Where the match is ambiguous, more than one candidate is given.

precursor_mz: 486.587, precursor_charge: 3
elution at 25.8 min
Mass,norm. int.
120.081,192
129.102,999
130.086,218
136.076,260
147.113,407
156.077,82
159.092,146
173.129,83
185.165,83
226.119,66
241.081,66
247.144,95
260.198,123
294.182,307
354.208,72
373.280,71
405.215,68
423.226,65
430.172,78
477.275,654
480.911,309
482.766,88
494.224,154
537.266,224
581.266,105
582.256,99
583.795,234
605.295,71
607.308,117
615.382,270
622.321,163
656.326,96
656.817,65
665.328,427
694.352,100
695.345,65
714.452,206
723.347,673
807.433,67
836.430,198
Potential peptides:
1. KYSDKIWNEFK 0.99
Modified residues: none
Theoretical neutral mass: 1456.7351 Da
Matched intensity: 69%
Backbone bonds with an ion: 9 of 10
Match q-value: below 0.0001
Protein: Chromosome segregation protein (Celly_2408, F0RHF9)
Protein positions: 477-487
Neutral mass: 1456.739 Da
Order not shown by the fragments: S3-D4
Peak assignments:
y1	147.113
y2	294.182
y3	423.226
y4	537.266
y5	723.347
y6	836.430
y7++	482.766
y9++	583.795
y10++	665.328
b4	494.224
b5	622.321
b10++	656.326
y1-H2O	129.102
y1-NH3	130.086
y3-H2O	405.215
y10-NH3++	656.817
b5-NH3	605.295
prec-NH3+++	480.911
WNE internal	430.172
imm(F)	120.081
imm(Y)	136.076
imm(W)	159.092

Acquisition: The study's record names Cellulophaga lytica and Pseudosulfitobacter pseudonitzschiae. Conditions of this sample: material: cells from agar colonies; medium: RMAR agar (1.2% agar). Proteolytic enzyme: trypsin. Mass spectrometer: Orbitrap Exploris 480. Fragmentation method: HCD.